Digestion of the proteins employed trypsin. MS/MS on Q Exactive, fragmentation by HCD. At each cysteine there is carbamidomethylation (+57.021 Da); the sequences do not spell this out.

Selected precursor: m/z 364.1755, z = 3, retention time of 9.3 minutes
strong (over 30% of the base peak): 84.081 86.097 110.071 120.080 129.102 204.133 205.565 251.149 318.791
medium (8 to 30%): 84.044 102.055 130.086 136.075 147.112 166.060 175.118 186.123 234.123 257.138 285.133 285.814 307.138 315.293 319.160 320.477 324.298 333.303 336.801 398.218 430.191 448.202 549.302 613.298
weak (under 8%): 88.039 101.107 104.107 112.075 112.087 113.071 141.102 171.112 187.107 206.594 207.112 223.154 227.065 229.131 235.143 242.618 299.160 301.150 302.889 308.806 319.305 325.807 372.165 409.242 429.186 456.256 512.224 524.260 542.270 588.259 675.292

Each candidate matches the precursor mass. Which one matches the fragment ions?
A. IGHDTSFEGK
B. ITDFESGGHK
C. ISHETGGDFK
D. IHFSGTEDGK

Candidate D. Ion matches (b and y): 3 for A, 2 for B, 1 for C and 7 for D.

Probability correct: 99%
Peak identities: imm(E-H2O) (84.044), imm(K-NH3) (84.081), imm(L/I) (86.097), imm(D) (88.039), imm(K) (101.107), imm(E) (102.055), imm(H) (110.071), imm(F) (120.080), y1-H2O+ (129.102), y1-NH3+ (130.086), y1+ (147.112), y2-H2O+ (186.123), y2-NH3+ (187.107), y2+ (204.133), a2+ (223.154), b4-H2O++ (234.123), b2+ (251.149), int. HF-CO (257.138), int. HF (285.133), y3-H2O+ (301.150), y3+ (319.160), int. HFS (372.165), b3+ (398.218), int. HFSG (429.186), y4-H2O+ (430.191), y4+ (448.202), b5-H2O+ (524.260), b5+ (542.270), y6-H2O+ (588.259), y7-H2O+ (675.292)